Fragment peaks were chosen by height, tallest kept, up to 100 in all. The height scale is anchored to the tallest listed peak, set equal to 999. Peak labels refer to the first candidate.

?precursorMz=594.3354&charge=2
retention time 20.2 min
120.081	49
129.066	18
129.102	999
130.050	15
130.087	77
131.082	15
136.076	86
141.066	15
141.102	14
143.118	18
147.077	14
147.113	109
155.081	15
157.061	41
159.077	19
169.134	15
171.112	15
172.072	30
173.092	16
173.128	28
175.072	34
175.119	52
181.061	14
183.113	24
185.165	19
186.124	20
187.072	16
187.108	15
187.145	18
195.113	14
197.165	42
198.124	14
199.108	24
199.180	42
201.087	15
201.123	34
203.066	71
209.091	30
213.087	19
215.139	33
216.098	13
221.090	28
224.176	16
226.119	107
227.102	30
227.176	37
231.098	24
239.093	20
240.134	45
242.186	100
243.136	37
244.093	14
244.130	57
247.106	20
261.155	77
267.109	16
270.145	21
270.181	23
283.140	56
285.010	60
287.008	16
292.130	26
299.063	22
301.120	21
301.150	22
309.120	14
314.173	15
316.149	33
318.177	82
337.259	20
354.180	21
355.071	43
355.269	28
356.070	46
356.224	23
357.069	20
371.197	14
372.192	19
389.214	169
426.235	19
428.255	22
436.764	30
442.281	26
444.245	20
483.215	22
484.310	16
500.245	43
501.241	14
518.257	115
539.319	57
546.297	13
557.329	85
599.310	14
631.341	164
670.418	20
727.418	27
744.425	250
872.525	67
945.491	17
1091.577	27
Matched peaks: 147.113 y1 | 261.155 y2 | 318.177 y3 | 389.214 y4 | 518.257 y5 | 631.341 y6 | 744.425 y7 | 872.525 y8 | 436.764 y8++ | 203.066 b2 | 316.149 b3 | 444.245 b4 | 557.329 b5 | 670.418 b6 | 129.102 y1-H2O | 130.087 y1-NH3 | 244.130 y2-NH3 | 301.150 y3-NH3 | 372.192 y4-NH3 | 500.245 y5-H2O | 428.255 y8-NH3++ | 426.235 b4-H2O | 539.319 b5-H2O | 175.072 a2 | 314.173 IEA internal | 355.269 LKL internal | 484.310 KLIE internal
Candidates:
- SDLKLIEAGNK	confident
Chemical formula: C51H90N14O18; Error: +0.4 ppm; Matched intensity: 58%; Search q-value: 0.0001; Precursor neutral mass: 1186.656 Da; Peptide ends: one end was not made by the enzyme

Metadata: The protease used was trypsin. Recorded on Q Exactive.